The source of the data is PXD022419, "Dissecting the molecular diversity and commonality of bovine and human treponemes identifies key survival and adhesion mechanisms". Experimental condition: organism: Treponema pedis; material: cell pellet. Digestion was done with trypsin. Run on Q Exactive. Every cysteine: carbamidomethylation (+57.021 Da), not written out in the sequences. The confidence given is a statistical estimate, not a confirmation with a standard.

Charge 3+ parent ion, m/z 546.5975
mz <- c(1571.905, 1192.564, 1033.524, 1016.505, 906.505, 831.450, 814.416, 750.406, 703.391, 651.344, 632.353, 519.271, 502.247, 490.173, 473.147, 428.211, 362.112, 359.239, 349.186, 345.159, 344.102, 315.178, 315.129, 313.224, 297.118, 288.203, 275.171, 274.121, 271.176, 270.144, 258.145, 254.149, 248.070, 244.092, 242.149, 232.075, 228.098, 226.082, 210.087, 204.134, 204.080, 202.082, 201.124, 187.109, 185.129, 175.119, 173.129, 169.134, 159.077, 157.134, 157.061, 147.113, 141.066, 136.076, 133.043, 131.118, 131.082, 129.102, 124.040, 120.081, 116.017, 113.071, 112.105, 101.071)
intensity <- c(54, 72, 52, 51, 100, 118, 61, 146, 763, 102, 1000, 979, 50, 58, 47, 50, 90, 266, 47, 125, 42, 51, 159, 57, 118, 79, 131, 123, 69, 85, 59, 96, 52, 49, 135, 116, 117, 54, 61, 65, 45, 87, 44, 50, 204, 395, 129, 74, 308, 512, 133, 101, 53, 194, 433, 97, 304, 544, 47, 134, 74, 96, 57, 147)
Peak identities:
- y1, 175.119
- y2, 288.203
- y3, 359.239
- y4, 519.271
- y5, 632.353
- y6, 703.391
- y7, 831.450
- y10, 1192.564
- b2, 159.077
- y2-NH3, 271.176
- y4-NH3, 502.247
- y7-NH3, 814.416
- b2-H2O, 141.066
- b3-H2O, 228.098
- b4-H2O, 315.129
- b5-H2O, 428.211
- a2, 131.082
- int. SI-CO, 173.129
- int. SI, 201.124
- int. SN, 202.082
- int. CA-CO, 204.080
- int. CA, 232.075
- int. CS, 248.070
- int. IC, 274.121
- int. CSN-H2O, 344.102
- int. ALC, 345.159
- int. CSN, 362.112
- int. CSNQ, 490.173
- Q immonium, 101.071
- C(cam) immonium, 133.043
Top candidate: ASSSICSNQALCALR
Chance of being right: 99%
Modifications: only the fixed ones | Matched intensity: 62% | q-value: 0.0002 | Neutral mass: 1636.771 Da | Residues the ladder does not order: A1-S2, S3-I5, C6-N8
Another precursor seems to contribute: AIGVVGGYVAGK/2 at m/z 545.82, with y1 147.113, b2 185.129, y2 204.134, b3 242.149, y3 275.171, y7 651.344, y10 906.505